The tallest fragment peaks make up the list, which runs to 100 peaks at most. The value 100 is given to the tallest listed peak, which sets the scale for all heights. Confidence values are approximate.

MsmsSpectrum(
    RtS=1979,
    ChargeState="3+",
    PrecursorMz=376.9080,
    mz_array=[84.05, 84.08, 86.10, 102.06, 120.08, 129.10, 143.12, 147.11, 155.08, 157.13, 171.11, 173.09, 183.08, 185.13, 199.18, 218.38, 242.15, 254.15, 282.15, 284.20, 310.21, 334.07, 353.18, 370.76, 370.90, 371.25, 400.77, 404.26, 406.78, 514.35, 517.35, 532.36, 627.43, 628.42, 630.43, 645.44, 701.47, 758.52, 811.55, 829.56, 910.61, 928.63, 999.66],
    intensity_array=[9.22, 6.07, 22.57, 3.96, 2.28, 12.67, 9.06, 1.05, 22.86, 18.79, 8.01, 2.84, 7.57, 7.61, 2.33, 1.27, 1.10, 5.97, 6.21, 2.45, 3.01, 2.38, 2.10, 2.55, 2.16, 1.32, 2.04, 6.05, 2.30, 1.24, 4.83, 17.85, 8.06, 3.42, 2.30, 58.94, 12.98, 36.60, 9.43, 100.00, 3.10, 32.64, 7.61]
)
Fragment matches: 829.56 [y7], 645.44 [y5], 758.52 [y6], 928.63 [y8], 86.10 [immonium L/I], 157.13 [int. AI-CO], 532.36 [y4], 129.10 [y1-H2O], 811.55 [y7-H2O], 84.05 [immonium E-H2O], 143.12 [int. AV-CO], 627.43 [y5-H2O], 171.11 [int. AV], 185.13 [int. AI], 999.66 [y9], 183.08 [b2-H2O], 282.15 [b3-H2O], 84.08 [immonium K-NH3], 404.26 [y3], 102.06 [a1], 628.42 [y5-NH3], 910.61 [y8-H2O], 310.21 [y8+++], 173.09 [a2], 370.76 [y6-H2O++], 284.20 [int. VAI], 406.78 [y7-NH3++], 370.90 [p-H2O+++], 353.18 [b4-H2O], 371.25 [y6-NH3++], 514.35 [y4-H2O], 242.15 [int. AVA], 147.11 [y1]
Proposed peptide: EAVAILKRTK 0.99
Modified residues: none
Molecular formula: C50H93N15O14
Calculated mass: 1127.7026 Da
Precursor mass error: -0.4 ppm

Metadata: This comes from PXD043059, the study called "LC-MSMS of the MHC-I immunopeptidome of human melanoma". Taxonomy: Homo sapiens. Sample conditions: extract: MHC class I immunoprecipitated peptides. Peptides analyzed as is, no protease digest. Source instrument: orbitrap.